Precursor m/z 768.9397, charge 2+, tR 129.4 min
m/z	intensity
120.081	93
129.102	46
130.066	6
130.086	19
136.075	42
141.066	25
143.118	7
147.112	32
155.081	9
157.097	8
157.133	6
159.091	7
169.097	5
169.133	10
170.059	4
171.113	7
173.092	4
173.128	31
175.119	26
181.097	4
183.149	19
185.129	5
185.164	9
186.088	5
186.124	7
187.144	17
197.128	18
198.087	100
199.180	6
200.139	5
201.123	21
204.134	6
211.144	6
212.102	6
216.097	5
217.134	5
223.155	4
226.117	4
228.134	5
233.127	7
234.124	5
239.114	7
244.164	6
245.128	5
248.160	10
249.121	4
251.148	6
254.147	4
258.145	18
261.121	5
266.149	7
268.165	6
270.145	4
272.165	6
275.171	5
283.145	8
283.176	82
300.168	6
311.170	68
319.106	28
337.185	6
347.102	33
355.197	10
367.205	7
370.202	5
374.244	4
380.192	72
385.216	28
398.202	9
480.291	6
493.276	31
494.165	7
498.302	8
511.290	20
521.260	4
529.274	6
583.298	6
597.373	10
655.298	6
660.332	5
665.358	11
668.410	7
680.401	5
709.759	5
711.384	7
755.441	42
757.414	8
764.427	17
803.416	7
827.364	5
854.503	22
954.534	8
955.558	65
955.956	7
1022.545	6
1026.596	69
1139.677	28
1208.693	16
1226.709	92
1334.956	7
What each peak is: 129.102 y1-18, 130.086 y1-17, 141.066 b1, 143.118 int(GI-28), 147.112 y1, 155.081 int(AT-18), 157.133 int(LA-28), 171.113 int(GI), 173.092 int(AT), 173.128 int(IS-28), 185.129 int(LA), 198.087 b2, 201.123 int(IS), 223.155 int(LH-28), 239.114 int(HT), 248.160 y2, 251.148 int(LH), 258.145 int(GIS), 283.176 a3, 311.170 b3, 367.205 y3-18, 380.192 b4-18, 385.216 y3, 398.202 b4, 480.291 y4-18, 493.276 b5-18, 498.302 y4, 511.290 b5, 597.373 y5, 665.358 b7-18, 668.410 y6, 755.441 y7, 764.427 b8-18, 854.503 y8, 955.558 y9, 1026.596 y10, 1139.677 y11, 1208.693 y12-18, 1226.709 y12
Proposed sequence: [Carbamyl]-PGISLATVSAVLHTK (99%)
Mods: carbamylation on the N-terminus | Mass error: -1.5 ppm | Matched intensity: 64% | Source protein: Integrator complex subunit 9 (INTS9, Q9NV88) | Stretches of unproven order: none

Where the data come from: Sample organism: Homo sapiens. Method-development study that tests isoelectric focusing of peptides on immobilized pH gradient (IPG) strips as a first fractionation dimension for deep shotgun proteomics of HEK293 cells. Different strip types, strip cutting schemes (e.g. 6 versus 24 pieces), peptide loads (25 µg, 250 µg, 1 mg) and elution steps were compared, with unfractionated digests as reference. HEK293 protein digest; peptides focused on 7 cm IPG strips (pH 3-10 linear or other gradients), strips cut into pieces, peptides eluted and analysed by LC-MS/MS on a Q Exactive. Sample details: run type: fraction series; strain: HEK293; material: cells; dose: 1 mg peptide; fraction: 06. The sample was digested using trypsin. The peptide ions were fragmented by HCD.